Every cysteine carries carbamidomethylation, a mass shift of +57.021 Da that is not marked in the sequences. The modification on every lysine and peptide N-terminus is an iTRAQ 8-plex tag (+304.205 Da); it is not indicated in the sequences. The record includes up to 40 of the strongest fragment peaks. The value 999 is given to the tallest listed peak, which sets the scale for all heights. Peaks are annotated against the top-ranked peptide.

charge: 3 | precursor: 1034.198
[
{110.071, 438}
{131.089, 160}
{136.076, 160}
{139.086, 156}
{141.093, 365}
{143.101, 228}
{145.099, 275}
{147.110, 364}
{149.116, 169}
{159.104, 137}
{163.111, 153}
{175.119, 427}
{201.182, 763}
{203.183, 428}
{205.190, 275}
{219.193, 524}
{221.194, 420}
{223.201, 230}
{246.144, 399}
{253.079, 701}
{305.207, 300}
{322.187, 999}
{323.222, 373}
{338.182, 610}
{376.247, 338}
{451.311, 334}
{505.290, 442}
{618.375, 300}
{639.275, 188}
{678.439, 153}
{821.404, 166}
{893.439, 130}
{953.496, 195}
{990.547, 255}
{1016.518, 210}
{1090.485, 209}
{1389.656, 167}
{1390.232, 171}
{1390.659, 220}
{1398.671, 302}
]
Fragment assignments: 175.119 is y1; 322.187 is y2; 893.439 is y7; 376.247 is b1; 505.290 is b2; 618.375 is b3; 953.496 is b6-H2O; 110.071 is immonium H
Call: AEIHESWTAGKEEMLQSQDFR
Probability correct: 90%
Formula: C121[13C]14H210N36[15N]2O43S; Calculated monoisotopic mass: 3099.5545 Da; Explained intensity: 25%; Species: Penaeus vannamei; Observed mass: 3099.572 Da

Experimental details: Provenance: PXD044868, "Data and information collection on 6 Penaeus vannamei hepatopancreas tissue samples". Sample organism: Penaeus vannamei. Conditions of this sample: material: hepatopancreas; treatment: white spot syndrome virus infection; time: 12 h post infection. Protease for the digest: trypsin. What were the spectra measured on? Q Exactive HF.